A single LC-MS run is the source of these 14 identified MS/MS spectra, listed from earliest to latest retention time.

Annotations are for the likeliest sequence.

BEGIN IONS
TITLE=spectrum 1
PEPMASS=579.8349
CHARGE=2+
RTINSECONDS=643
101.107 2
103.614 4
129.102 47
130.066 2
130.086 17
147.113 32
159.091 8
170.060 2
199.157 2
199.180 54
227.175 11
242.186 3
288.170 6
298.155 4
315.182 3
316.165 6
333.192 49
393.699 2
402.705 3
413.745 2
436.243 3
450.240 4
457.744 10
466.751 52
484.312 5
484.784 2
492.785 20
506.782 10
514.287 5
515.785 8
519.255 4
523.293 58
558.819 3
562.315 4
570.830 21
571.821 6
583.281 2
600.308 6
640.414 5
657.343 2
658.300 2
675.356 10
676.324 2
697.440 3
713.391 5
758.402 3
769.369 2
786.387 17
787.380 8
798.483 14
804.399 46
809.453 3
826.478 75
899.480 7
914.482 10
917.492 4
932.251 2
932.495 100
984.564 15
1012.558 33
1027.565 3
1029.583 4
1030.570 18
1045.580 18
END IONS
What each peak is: 101.107 (K immonium), 129.102 (y1-H2O), 130.086 (y1-NH3), 147.113 (y1), 159.091 (W immonium), 199.180 (a2), 227.175 (b2), 242.186 (int LK), 315.182 (y2-H2O), 316.165 (y2-NH3), 333.192 (y2), 393.699 (y6-H2O^2), 402.705 (y6^2), 413.745 (b7^2), 457.744 (y7-H2O^2), 466.751 (y7^2), 484.312 (b4), 506.782 (b8^2), 514.287 (y8-H2O^2), 519.255 (y4), 523.293 (y8^2), 570.830 (p-H2O^2), 640.414 (b5), 657.343 (y5-H2O), 675.356 (y5), 697.440 (b6), 786.387 (y6-H2O), 787.380 (y6-NH3), 798.483 (a7), 804.399 (y6), 809.453 (b7-NH3), 826.478 (b7), 914.482 (y7-H2O), 932.495 (y7), 984.564 (a8), 1012.558 (b8), 1027.565 (y8-H2O), 1045.580 (y8)
Best match: LLKERGEWK
Estimated probability: 99%
Close rivals: none
Mods: none

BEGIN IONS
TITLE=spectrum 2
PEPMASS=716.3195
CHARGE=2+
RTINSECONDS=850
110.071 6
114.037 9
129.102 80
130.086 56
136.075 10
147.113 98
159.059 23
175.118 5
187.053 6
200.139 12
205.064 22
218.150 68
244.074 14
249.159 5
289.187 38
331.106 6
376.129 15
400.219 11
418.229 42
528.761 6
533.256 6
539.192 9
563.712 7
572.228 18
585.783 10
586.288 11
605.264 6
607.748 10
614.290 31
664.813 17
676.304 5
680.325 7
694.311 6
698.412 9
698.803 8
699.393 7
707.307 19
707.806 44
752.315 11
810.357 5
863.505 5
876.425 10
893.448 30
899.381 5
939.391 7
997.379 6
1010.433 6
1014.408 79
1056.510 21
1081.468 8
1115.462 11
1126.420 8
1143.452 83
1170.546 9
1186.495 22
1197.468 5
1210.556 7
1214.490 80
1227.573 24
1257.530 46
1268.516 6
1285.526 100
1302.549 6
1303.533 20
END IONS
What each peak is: 129.102 (y1-H2O), 130.086 (y1-NH3), 136.075 (Y immonium), 147.113 (y1), 187.053 (b2-H2O), 200.139 (y2-H2O), 205.064 (b2), 218.150 (y2), 244.074 (b3-H2O), 289.187 (y3), 376.129 (b4), 400.219 (y4-H2O), 418.229 (y4), 528.761 (y9^2), 533.256 (y5), 539.192 (b5), 563.712 (b10-NH3^2), 572.228 (b10^2), 585.783 (y10^2), 586.288 (y10^2 iso1), 607.748 (b11^2), 614.290 (y11^2), 664.813 (y12^2), 680.325 (y6), 707.307 (p-H2O^2), 707.806 (p-NH3^2), 752.315 (b7), 876.425 (y8-NH3), 893.448 (y8), 899.381 (b8), 997.379 (b9-NH3), 1014.408 (b9), 1056.510 (y9), 1115.462 (a10), 1126.420 (b10-NH3), 1143.452 (b10), 1170.546 (y10), 1186.495 (a11), 1197.468 (b11-NH3), 1210.556 (y11-NH3), 1214.490 (b11), 1227.573 (y11), 1257.530 (a12), 1285.526 (b12)
Best match: CTGNYGRFDEAAK
Estimated probability: 99%
Close rivals: none
Mods: none

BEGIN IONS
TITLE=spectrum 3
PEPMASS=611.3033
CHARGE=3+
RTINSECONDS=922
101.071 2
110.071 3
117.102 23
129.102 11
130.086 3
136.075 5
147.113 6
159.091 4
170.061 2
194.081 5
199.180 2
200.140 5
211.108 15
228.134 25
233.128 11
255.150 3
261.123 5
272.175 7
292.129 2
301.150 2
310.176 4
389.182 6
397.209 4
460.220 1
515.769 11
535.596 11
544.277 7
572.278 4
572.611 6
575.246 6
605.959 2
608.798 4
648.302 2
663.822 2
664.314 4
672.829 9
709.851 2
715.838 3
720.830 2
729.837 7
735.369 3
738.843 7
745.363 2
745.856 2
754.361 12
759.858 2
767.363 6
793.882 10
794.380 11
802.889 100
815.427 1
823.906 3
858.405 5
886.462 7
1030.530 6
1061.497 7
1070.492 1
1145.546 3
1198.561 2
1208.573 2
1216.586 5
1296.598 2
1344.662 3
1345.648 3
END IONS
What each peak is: 101.071 (Q immonium), 129.102 (y1-H2O), 130.086 (y1-NH3), 136.075 (Y immonium), 147.113 (y1), 200.140 (a2), 211.108 (b2-NH3), 228.134 (b2), 233.128 (int PY-CO), 261.123 (int PY), 292.129 (int YQ), 310.176 (y2), 389.182 (int QPY), 397.209 (y3), 460.220 (int PYQA), 515.769 (y8^2), 535.596 (y13^3), 544.277 (y4), 575.246 (int PYQAD), 608.798 (y10^2), 663.822 (y11-H2O^2), 664.314 (y11-NH3^2), 672.829 (y11^2), 745.363 (y12-H2O^2), 754.361 (y12^2), 793.882 (y13-H2O^2), 794.380 (y13-NH3^2), 802.889 (y13^2), 858.405 (y14-NH3^2), 1030.530 (y8), 1216.586 (y10), 1344.662 (y11)
Best match: VQPYQADSRKDFSYK
Estimated probability: 99%
Close rivals: none
Mods: none

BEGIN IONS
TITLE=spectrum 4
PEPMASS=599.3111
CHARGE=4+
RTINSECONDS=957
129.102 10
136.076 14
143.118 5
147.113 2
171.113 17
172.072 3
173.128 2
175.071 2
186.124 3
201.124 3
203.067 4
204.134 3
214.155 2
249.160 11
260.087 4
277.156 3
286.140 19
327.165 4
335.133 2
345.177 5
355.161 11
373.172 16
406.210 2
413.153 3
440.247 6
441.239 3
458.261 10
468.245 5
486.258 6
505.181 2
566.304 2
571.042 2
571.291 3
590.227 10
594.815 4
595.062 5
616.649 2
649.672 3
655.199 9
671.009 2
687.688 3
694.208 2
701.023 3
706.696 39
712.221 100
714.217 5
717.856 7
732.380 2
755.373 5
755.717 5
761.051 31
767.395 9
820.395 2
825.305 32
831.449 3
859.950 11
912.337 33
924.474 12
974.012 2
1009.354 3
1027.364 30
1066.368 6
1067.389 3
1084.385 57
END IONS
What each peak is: 136.076 (Y immonium), 249.160 (a2), 277.156 (b2), 286.140 (int VEG), 335.133 (int YGN), 566.304 (y9^2), 571.042 (y20^4), 571.291 (y20^4 iso1), 594.815 (p-H2O^4), 595.062 (p-NH3^4), 616.649 (y16^3), 649.672 (y17^3), 687.688 (y18^3), 706.696 (y19^3), 717.856 (y12^2), 761.051 (y20^3), 767.395 (y13^2), 831.449 (y14^2), 859.950 (y15^2), 924.474 (y16^2), 974.012 (y17^2)
Best match: IYGNVEGKVTSDRCELKQQAR
Estimated probability: 99%
Close rivals: none
Mods: none

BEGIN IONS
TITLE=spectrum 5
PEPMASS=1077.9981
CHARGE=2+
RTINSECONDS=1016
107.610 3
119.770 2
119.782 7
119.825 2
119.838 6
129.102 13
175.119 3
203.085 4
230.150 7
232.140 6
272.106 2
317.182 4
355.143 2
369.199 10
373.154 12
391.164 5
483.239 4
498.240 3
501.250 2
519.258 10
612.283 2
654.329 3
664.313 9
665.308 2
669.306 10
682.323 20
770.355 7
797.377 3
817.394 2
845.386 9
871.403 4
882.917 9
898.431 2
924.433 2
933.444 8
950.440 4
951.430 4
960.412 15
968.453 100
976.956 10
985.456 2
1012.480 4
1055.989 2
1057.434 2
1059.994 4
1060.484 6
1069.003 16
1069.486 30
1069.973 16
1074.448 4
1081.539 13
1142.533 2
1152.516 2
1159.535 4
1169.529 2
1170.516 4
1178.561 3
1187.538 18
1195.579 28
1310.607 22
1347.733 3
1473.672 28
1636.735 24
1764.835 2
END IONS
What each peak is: 175.119 (y1), 203.085 (b2), 230.150 (int TK), 232.140 (y2), 272.106 (b3-H2O), 317.182 (int STK), 369.199 (y3), 373.154 (b4-H2O), 391.164 (b4), 498.240 (y4), 501.250 (b5-H2O), 519.258 (b5), 612.283 (y5), 654.329 (a6), 664.313 (b6-H2O), 669.306 (y6), 682.323 (b6), 770.355 (y7), 817.394 (a7), 845.386 (b7), 871.403 (y8), 882.917 (y15^2), 924.433 (y16-H2O^2), 933.444 (y16^2), 950.440 (y9-H2O), 951.430 (y9-NH3), 960.412 (b8), 968.453 (y9), 976.956 (y17^2), 1012.480 (y18^2), 1057.434 (b9-NH3), 1069.486 (p-NH3^2), 1074.448 (b9), 1081.539 (y10), 1169.529 (b10-H2O), 1170.516 (b10-NH3), 1178.561 (y11-NH3), 1187.538 (b10), 1195.579 (y11), 1310.607 (y12), 1473.672 (y13), 1636.735 (y14), 1764.835 (y15)
Best match: MASTKYYDNLPTTGNEHGR
Estimated probability: 99%
Close rivals: none
Mods: none

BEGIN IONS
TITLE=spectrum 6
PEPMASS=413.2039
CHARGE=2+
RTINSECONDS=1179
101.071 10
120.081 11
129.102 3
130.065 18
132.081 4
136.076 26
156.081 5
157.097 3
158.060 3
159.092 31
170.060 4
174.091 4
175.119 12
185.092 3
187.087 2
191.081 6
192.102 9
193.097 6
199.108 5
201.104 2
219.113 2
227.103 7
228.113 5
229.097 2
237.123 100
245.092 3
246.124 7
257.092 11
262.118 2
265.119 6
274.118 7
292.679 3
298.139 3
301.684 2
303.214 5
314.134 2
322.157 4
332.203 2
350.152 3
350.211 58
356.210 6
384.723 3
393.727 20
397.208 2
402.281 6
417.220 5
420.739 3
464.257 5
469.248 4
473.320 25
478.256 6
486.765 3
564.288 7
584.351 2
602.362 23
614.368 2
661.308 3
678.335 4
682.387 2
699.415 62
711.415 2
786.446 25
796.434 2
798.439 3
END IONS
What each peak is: 120.081 (F immonium), 175.119 (y1), 245.092 (b2-NH3), 262.118 (b2), 417.220 (y4), 564.288 (y5), 661.308 (y6-NH3), 678.335 (y6)
Best match: FNFGANR
Estimated probability: 90%
Close rivals: none
Mods: none
Probable co-eluting peptide: TYWSPEAVKR, charge 3, m/z 412.88; its peaks: 265.119 (b2), 303.214 (y2), 402.281 (y3), 473.320 (y4), 602.362 (y5), 699.415 (y6), 786.446 (y7)

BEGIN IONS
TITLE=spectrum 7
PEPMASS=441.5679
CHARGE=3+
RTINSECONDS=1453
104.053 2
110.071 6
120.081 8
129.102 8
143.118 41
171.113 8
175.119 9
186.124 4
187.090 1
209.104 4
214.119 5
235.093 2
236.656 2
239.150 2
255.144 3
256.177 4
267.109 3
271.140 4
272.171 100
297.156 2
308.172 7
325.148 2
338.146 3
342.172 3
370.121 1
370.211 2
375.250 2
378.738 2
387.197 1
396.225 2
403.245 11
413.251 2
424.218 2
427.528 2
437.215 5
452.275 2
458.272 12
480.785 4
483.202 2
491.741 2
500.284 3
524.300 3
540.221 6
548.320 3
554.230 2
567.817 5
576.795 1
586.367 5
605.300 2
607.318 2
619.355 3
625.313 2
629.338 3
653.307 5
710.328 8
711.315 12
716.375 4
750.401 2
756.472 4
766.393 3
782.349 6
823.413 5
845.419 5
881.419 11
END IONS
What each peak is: 110.071 (H immonium), 143.118 (a2), 171.113 (b2), 175.119 (y1), 209.104 (int AH), 255.144 (y2-NH3), 267.109 (int HE), 272.171 (y2), 308.172 (int VAH), 338.146 (int AHE), 387.197 (y3), 437.215 (int VAHE), 483.202 (int HECI), 491.741 (y8^2), 500.284 (y4), 576.795 (y10^2), 607.318 (b6), 710.328 (b7), 716.375 (y6), 823.413 (b8), 845.419 (y7)
Best match: GLVAHECILDPR
Estimated probability: 99%
Close rivals: none
Mods: none
Probable co-eluting peptide: VRFPESSGFGIKPVSR, charge 4, m/z 441.50; its peaks: 256.177 (b2), 403.245 (b3), 458.272 (y4), 586.367 (y5), 629.338 (b5), 756.472 (y7)

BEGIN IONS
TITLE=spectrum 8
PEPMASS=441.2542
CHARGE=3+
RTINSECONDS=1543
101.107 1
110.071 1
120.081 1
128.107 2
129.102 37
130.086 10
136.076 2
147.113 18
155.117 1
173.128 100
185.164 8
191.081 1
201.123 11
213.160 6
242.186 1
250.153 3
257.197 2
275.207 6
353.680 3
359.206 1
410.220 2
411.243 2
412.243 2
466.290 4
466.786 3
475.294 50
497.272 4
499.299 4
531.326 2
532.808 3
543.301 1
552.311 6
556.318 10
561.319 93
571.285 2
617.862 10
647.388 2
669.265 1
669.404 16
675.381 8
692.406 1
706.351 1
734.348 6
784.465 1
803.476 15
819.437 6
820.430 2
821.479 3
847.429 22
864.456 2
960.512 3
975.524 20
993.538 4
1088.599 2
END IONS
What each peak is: 101.107 (K immonium), 129.102 (y1-H2O), 130.086 (y1-NH3), 136.076 (Y immonium), 147.113 (y1), 173.128 (a2), 201.123 (b2), 242.186 (int LK), 257.197 (y2-H2O), 275.207 (y2), 412.243 (y10^3), 466.290 (y7-H2O^2), 466.786 (y7-NH3^2), 475.294 (y7^2), 532.808 (y8^2), 552.311 (y9-H2O^2), 561.319 (y9^2), 617.862 (y10^2)
Best match: SLGDIREYLKK
Estimated probability: 99%
Close rivals: none
Mods: none

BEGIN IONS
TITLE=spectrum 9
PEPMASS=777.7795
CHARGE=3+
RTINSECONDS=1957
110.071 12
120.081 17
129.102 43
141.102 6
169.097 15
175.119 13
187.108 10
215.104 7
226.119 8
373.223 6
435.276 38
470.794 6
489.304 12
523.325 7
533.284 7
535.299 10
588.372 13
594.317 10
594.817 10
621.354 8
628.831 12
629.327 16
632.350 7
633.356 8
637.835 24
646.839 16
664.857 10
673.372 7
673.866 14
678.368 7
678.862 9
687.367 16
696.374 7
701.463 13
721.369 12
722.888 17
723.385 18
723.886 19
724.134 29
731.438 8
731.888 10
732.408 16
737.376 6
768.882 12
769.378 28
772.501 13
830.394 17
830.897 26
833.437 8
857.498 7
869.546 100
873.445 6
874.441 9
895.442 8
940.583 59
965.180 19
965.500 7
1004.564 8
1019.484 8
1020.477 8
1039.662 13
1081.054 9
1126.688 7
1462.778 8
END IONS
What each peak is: 120.081 (b2-H2O^2), 129.102 (y1-H2O), 141.102 (int AP-CO), 169.097 (int AP), 187.108 (int SV), 435.276 (y9^2), 470.794 (y10^2), 489.304 (y5), 523.325 (int PAIVAA), 588.372 (y6), 594.317 (b10-H2O^2), 594.817 (b10-NH3^2), 637.835 (b11-H2O^2), 646.839 (b11^2), 687.367 (b12-H2O^2), 696.374 (b12^2), 701.463 (y7), 722.888 (b13-H2O^2), 723.385 (b13-NH3^2), 723.886 (b13-NH3^2 iso1), 731.888 (b13^2), 772.501 (y8), 857.498 (b7), 869.546 (y9), 940.583 (y10), 1004.564 (b8), 1126.688 (y12), 1462.778 (b13)
Best match: QKARPYLFSNSVAPAIVAASIK
Estimated probability: 90%
Close rivals: none
Mods: none

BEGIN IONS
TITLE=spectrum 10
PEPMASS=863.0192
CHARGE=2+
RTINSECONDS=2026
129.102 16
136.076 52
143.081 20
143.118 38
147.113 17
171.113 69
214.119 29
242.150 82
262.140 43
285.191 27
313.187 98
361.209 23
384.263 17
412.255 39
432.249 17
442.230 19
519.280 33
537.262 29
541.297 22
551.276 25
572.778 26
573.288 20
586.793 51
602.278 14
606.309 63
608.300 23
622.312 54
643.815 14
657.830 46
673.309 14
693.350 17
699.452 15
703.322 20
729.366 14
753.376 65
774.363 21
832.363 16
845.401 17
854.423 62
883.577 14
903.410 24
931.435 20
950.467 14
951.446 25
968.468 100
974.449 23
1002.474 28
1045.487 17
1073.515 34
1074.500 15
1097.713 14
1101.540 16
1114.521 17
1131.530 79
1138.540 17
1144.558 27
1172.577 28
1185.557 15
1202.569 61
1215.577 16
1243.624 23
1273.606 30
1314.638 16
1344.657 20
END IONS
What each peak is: 699.452 (y6), 729.366 (b7), 883.577 (y8), 1097.713 (y10)
Best match: DVLATQTLALSPLKVR
Estimated probability: 90%
Close rivals: none
Mods: none

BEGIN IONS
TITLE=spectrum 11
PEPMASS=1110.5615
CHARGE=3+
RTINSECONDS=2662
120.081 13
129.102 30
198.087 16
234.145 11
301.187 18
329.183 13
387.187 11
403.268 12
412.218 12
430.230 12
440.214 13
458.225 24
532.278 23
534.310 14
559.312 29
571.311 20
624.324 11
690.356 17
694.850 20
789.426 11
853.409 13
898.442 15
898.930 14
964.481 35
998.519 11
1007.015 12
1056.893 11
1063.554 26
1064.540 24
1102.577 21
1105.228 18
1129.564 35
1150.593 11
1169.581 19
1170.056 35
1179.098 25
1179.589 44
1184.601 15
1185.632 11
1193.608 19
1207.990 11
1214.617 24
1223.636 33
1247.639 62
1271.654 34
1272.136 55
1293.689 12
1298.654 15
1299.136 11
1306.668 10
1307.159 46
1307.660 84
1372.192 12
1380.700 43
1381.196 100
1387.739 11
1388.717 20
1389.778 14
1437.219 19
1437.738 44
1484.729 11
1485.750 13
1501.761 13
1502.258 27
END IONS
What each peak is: 120.081 (F immonium), 129.102 (y1-H2O), 198.087 (b3-H2O), 301.187 (a4), 329.183 (b4), 403.268 (y4), 430.230 (a5), 440.214 (b5-H2O), 458.225 (b5), 534.310 (y5), 571.311 (b6), 789.426 (b8), 1063.554 (y21^2), 1169.581 (y23-H2O^2), 1170.056 (y23-NH3^2), 1306.668 (y26^2), 1484.729 (y14)
Best match: ASGLELFANAVMNGGGLKDHSNDELAAIMAGKK
Estimated probability: 90%
Close rivals: none
Mods: none

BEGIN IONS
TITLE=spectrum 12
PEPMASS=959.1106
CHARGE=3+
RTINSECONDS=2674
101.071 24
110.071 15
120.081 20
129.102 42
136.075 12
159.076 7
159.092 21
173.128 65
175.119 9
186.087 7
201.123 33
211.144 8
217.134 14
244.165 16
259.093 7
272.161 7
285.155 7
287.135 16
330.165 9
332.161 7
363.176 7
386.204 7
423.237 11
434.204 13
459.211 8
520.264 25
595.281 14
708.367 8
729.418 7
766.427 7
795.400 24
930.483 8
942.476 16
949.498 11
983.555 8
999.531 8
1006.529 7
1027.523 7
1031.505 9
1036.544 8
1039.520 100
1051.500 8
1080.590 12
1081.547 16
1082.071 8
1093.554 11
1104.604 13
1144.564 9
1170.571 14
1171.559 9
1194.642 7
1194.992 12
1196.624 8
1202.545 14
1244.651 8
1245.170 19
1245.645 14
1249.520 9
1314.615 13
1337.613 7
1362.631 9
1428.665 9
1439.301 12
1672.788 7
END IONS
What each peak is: 120.081 (F immonium), 159.092 (W immonium), 173.128 (a2), 175.119 (y1), 201.123 (b2), 259.093 (int EE), 330.165 (b3), 332.161 (int PFS), 423.237 (y3), 459.211 (b4), 520.264 (y9^2), 595.281 (y5), 708.367 (y6), 795.400 (y7), 942.476 (y8), 1039.520 (y9), 1170.571 (y10), 1202.545 (b10), 1314.615 (y12), 1337.613 (y23^2), 1428.665 (y13), 1672.788 (y15)
Best match: TVEEEADWKNPFNGSMPFSLGDTFR isolated at M+1
Estimated probability: 90%
Close rivals: none
Mods: none

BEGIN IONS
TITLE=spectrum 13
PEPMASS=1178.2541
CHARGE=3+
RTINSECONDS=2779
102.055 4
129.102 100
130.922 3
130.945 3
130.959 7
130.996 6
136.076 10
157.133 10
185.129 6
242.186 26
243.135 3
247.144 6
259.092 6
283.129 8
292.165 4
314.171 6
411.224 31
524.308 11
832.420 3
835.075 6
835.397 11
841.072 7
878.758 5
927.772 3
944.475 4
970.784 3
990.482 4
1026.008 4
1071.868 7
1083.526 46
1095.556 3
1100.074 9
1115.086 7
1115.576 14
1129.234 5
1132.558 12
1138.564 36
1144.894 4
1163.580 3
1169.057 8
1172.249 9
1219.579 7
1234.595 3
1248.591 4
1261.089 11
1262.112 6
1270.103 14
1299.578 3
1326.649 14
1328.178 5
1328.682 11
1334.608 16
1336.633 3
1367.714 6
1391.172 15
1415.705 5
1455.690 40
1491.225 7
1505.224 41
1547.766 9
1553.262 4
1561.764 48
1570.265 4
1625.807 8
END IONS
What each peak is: 102.055 (y1-H2O), 136.076 (Y immonium), 157.133 (a2), 185.129 (b2), 242.186 (int LK), 243.135 (int IE), 259.092 (int EE), 283.129 (y2), 292.165 (int KY), 314.171 (b3), 411.224 (y3), 524.308 (y4), 944.475 (b17^2), 1026.008 (b18^2), 1083.526 (b19^2), 1100.074 (y19^2), 1169.057 (b21^2), 1172.249 (p-H2O^3), 1219.579 (b11), 1261.089 (b23-H2O^2), 1270.103 (b23^2), 1326.649 (b24^2), 1334.608 (b12), 1367.714 (y12), 1391.172 (b25^2), 1455.690 (b26^2), 1505.224 (b27^2), 1553.262 (b28-NH3^2), 1561.764 (b28^2), 1625.807 (b29^2)
Best match: AIEMGMSTLREDGLRNIYDGNTTIEEVLKYT
Estimated probability: 99%
Close rivals: none
Mods: none

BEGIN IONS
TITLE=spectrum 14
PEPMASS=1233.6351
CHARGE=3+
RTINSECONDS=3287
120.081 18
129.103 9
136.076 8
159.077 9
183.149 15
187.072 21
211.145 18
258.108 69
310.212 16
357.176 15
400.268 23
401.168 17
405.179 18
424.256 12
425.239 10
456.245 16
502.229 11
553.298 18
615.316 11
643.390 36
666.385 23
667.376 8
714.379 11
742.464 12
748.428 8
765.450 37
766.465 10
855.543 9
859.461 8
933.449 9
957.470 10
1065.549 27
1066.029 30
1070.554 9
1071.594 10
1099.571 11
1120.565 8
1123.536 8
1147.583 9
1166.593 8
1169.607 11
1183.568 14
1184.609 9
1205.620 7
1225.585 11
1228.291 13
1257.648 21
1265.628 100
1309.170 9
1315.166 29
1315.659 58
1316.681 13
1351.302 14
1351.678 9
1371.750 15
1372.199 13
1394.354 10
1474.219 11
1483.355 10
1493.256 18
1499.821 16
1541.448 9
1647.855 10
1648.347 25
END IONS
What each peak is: 120.081 (F immonium), 129.103 (y1-H2O), 159.077 (a2), 183.149 (int PL-CO), 187.072 (b2), 211.145 (int PL), 258.108 (b3), 310.212 (int PLV), 357.176 (int NEI), 400.268 (y3), 401.168 (int PTSD), 405.179 (b4), 424.256 (int PLVN), 456.245 (int LVNE), 502.229 (b5), 553.298 (int PLVNE), 615.316 (b6), 643.390 (y6), 666.385 (int PLVNEI), 714.379 (b7), 742.464 (y7), 855.543 (y8), 859.461 (y16^2), 957.470 (b9), 1065.549 (y20^2), 1070.554 (b10), 1166.593 (y22^2), 1169.607 (b11), 1265.628 (y24^2), 1315.166 (y25^2), 1315.659 (y25^2 iso1), 1371.750 (y12), 1493.256 (y28^2), 1499.821 (y14), 1647.855 (y31^2), 1648.347 (y31^2 iso1)
Best match: DAAFPLVNEIVPTSDPDEAFAGANWCLLVGSVPRK
Estimated probability: 90%
Close rivals: none
Mods: none

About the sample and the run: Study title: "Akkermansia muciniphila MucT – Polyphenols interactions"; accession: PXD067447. The material is from Akkermansia muciniphila ATCC BAA-835. The sample: strain: MucT (ATCC BAA-835); material: cells; medium: basal medium; treatment: vehicle control; time: 21 h. Digestion of the proteins employed trypsin. The spectra come from Orbitrap Exploris 480, and fragmentation was by HCD.